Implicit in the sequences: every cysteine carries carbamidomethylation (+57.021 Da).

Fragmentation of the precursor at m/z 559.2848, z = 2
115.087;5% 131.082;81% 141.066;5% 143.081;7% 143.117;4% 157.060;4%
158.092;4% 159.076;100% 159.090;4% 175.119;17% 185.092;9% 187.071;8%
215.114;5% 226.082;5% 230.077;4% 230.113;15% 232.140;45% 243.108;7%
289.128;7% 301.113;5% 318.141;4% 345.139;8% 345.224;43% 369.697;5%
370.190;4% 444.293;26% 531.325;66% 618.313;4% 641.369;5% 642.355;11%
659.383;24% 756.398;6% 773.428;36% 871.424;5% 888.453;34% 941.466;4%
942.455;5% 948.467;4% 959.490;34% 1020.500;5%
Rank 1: SAADNQSVLGR
How sure: firm
PTMs: none; Molecular formula: C44H76N16O18; Calculated monoisotopic mass: 1116.5523 Da; Precursor mass error: +2.4 ppm; Cleavages seen: 9 of 10; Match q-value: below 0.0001; Taxon: Chlamydomonas reinhardtii
Marked peaks:
115.087;5% [internal-AA-CO] 131.082;81% [a2] 141.066;5% [b2-H2O] 143.081;7% [internal-AA] 143.117;4% [?] 157.060;4% [?]
158.092;4% [y1-NH3] 159.076;100% [b2] 159.090;4% [?] 175.119;17% [y1] 185.092;9% [?] 187.071;8% [internal-AD]
215.114;5% [y2-NH3] 226.082;5% [?] 230.077;4% [internal-DN] 230.113;15% [b3] 232.140;45% [y2] 243.108;7% [internal-NQ]
289.128;7% [?] 301.113;5% [internal-ADN] 318.141;4% [?] 345.139;8% [b4] 345.224;43% [y3] 369.697;5% [?]
370.190;4% [?] 444.293;26% [y4] 531.325;66% [y5] 618.313;4% [?] 641.369;5% [y6-H2O] 642.355;11% [y6-NH3]
659.383;24% [y6] 756.398;6% [y7-NH3] 773.428;36% [y7] 871.424;5% [y8-NH3] 888.453;34% [y8] 941.466;4% [?]
942.455;5% [y9-NH3] 948.467;4% [?] 959.490;34% [y9] 1020.500;5% [?]

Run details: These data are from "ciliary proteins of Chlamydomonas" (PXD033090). The biological material was derived from Chlamydomonas reinhardtii. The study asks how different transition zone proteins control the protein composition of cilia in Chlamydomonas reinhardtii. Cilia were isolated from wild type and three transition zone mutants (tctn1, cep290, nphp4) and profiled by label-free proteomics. Sample details: strain: 21gr (CC-1690, mt+); genotype: wild type; material: cilia. The protease here was trypsin. Note that the data were acquired on Q Exactive HF with HCD fragmentation.